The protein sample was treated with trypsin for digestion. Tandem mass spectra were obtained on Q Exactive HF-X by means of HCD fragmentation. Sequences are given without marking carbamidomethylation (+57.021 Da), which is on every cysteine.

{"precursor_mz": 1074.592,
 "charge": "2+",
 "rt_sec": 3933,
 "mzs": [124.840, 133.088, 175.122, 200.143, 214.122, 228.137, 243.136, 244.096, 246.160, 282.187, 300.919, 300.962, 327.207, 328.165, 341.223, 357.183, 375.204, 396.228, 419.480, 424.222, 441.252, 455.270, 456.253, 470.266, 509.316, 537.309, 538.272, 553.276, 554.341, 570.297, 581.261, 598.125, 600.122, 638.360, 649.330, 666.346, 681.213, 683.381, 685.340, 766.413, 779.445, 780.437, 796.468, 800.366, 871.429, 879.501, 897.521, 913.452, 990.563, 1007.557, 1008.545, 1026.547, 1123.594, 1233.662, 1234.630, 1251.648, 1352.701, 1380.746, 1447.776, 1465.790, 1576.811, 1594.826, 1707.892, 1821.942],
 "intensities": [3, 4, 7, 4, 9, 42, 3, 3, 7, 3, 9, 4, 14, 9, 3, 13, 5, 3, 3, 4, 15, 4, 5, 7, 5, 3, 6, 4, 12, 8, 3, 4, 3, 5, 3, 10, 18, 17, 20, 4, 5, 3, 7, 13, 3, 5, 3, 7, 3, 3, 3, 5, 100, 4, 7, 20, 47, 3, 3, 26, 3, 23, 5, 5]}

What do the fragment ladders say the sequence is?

From precursor m/z 1074.592 and charge 2+, the neutral mass comes to 2147.169 Da.

Take water plus a proton (19.018) as the start and read the y series from the C-terminus:
y1 175.122: +156.104 = R
y2 246.160: +71.038 = A
y3 375.204: +129.044 = E
y4 538.272: +163.068 = Y
y5 685.340: +147.068 = F
y6 800.366: +115.026 = D
y7 913.452: +113.086 = L/I
y8 1026.547: +113.095 = L/I
y9 1123.594: +97.047 = P
y10 1251.648: +128.054 = Q
y11 1352.701: +101.053 = T
y12 1465.790: +113.089 = L/I
y13 1594.826: +129.036 = E
Whole peptide (MH+) minus the last y ion: 553.35 = an unresolved gap

The b series goes from the N-terminus, and its starting value is a proton (1.007):
b2 228.137: +227.130 = a gap that may be A + R, or L/I + N, or Q + V (this step gives no order)
b3 327.207: +99.070 = V
b4 441.252: +114.045 = N
b5 554.341: +113.089 = L/I
b6 683.381: +129.040 = E
b7 796.468: +113.087 = L/I
b8 897.521: +101.053 = T

The steps fix [227.130 Da]VNLELTQPLLDFYEAR, where a mass stands for residues that they leave open. Read L as L or I.

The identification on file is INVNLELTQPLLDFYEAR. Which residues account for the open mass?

The gap of 227.130 is IN, calculated 227.127.
Peptide mass: 2147.126 Da (calculated).

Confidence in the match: fairly high
Interpreted peaks:
1123.594 y9
1352.701 y11
228.137 b2
1465.790 y12
1594.826 y13
1251.648 y10
685.340 y5
683.381 b6
441.252 b4
327.207 b3
357.183 int(NLE)
800.366 y6
554.341 b5
214.122 int(NV)
328.165 int(NVN)
246.160 y2
470.266 int(NLEL)
796.468 b7
1234.630 y10-NH3
913.452 y7
175.122 y1
538.272 y4
779.445 b7-NH3
879.501 b8-H2O
1026.547 y8
456.253 int(VNLE)
375.204 y3
424.222 b4-NH3
200.143 a2
1008.545 b9-NH3
1576.811 y13-H2O
243.136 int(LE)
537.309 b5-NH3
1007.557 b9-H2O
897.521 b8
1447.776 y12-H2O